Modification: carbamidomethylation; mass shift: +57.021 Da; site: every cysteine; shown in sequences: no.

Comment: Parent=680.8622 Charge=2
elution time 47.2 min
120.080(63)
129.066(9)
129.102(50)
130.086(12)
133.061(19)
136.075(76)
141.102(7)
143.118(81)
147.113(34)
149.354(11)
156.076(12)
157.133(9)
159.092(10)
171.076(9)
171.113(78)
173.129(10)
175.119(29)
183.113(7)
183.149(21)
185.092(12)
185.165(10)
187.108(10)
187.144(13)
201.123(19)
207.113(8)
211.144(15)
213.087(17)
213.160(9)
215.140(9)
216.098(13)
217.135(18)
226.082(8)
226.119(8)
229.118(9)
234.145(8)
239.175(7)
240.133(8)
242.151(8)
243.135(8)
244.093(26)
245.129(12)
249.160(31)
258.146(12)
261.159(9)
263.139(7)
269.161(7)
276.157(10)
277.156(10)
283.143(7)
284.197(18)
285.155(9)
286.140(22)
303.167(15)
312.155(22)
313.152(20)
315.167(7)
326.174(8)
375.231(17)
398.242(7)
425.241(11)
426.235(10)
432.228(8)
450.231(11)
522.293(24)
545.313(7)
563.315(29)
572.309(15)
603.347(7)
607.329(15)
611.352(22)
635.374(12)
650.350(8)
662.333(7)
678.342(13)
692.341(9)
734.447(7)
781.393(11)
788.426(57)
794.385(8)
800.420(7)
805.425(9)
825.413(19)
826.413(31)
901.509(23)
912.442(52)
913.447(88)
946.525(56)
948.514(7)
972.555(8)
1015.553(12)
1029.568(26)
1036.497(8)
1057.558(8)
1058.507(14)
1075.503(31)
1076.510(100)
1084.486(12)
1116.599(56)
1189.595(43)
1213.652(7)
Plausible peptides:
#1 FPSGAIGQIDLSR (confident)
Molecular formula: C60H97N17O19
Theoretical neutral mass: 1359.7147 Da
Error: -3.5 ppm
Matched intensity: 17%
Bond coverage: 9 of 12
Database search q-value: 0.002
Observed mass: 1359.710 Da
Residues whose order the peaks leave open: G7-Q8, I9-D10, L11-S12
Labelled peaks: {"120.080": "imm(F)", "175.119": "y1", "217.135": "a2", "245.129": "b2", "375.231": "y3", "603.347": "y5", "607.329": "y12 2+", "788.426": "y7", "901.509": "y8", "972.555": "y9", "1029.568": "y10", "1116.599": "y11", "1213.652": "y12"}

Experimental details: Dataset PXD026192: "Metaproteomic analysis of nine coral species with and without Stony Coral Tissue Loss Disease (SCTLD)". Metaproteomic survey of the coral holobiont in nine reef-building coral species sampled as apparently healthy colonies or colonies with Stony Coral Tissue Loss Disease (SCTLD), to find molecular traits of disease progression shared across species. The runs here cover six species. Conditions of this sample: organism: Dichocoenia stokesii; material: coral nubbin (tissue with skeleton). The protease here was trypsin. Instrument of acquisition: Orbitrap Fusion Lumos.